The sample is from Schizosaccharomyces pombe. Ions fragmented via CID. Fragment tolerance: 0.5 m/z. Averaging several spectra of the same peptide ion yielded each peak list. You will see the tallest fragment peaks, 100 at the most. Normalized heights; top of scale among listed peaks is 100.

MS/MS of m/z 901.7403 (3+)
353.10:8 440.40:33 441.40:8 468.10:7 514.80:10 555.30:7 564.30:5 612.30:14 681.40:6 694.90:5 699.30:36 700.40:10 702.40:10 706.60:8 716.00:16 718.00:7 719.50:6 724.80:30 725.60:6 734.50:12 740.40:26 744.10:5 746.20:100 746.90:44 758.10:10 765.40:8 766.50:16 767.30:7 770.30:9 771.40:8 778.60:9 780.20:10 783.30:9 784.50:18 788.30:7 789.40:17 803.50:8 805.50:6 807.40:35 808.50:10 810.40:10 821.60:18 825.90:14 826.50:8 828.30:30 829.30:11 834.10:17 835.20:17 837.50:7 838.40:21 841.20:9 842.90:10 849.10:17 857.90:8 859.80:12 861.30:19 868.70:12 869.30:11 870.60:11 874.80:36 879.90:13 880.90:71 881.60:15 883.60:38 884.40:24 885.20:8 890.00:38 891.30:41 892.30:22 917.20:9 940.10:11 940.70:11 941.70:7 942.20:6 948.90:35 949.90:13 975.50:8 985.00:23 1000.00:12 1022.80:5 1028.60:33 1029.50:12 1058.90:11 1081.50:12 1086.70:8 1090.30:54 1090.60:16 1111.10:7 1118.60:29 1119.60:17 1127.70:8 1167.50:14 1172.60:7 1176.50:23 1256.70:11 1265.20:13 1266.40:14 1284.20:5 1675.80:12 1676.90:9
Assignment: Q(-17.03)LQDGPNADIHQM(+15.99)EVSLESGDGAHR
Confidence in the match: 99%
Elemental formula: C110H171N35O43S; Theoretical neutral mass: 2702.1991 Da; Explained intensity: 46%; Bond coverage: 18 of 24; Protein's organism: Schizosaccharomyces pombe; Residues whose order the peaks leave open: Q1-Q3, N7-A8, S16-L17, G22-H24
Fragment assignments: 353.10 b3; 440.40 y4; 441.40 y4 isotope; 468.10 b4; 514.80 y10^2; 555.30 y5; 564.30 y11^2; 612.30 y6; 681.40 y7-H2O; 694.90 y19^3; 699.30 y7; 700.40 y7 isotope; 702.40 y13^2; 724.80 b13^2; 746.20 y21^3; 766.50 y14^2; 784.50 y22^3; 807.40 b8; 808.50 b8 isotope; 810.40 y8-H2O; 828.30 y8; 829.30 y8 isotope; 835.20 y15^2; 838.40 b15^2; 891.30 y16^2; 948.90 y17^2; 975.50 y18-H2O^2; 1028.60 y10; 1029.50 y10 isotope; 1090.30 y20^2; 1118.60 y21^2; 1127.70 y11; 1172.60 b11; 1176.50 y22^2; 1256.70 y12; 1265.20 b24^2; 1675.80 b15; 1676.90 b15 isotope